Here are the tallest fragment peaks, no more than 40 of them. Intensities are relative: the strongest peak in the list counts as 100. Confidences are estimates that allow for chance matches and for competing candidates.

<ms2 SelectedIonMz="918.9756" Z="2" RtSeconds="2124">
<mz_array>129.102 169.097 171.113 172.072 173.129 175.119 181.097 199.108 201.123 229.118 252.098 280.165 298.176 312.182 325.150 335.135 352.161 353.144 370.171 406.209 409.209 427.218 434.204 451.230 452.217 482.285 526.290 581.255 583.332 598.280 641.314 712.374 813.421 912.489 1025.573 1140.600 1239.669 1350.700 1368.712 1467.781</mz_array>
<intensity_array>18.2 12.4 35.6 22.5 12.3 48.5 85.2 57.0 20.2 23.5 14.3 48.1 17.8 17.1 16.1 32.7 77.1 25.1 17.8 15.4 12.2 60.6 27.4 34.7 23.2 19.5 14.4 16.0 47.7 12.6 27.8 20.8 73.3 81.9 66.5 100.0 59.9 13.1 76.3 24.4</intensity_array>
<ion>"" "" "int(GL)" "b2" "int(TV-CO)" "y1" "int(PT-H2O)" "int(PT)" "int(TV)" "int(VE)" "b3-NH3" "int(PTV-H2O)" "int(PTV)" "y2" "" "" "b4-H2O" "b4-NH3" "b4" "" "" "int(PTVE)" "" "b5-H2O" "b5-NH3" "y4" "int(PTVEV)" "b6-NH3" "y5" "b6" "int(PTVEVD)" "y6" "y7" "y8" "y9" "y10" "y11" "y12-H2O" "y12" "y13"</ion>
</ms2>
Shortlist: {"GNPTVEVDIVTETGLHR": "99%"}
Molecular formula: C78H129N23O28
Theoretical neutral mass: 1835.9377 Da
Backbone bonds with an ion: 13 of 16
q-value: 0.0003
Observed mass: 1835.937 Da
Order taken from the database: G1-N2, P3-T4, G14-L15

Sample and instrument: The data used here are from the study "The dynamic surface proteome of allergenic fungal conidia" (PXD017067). Sample conditions: organism: Alternaria alternata; material: resting conidia. enzyme=trypsin. Spectrometer: Q Exactive.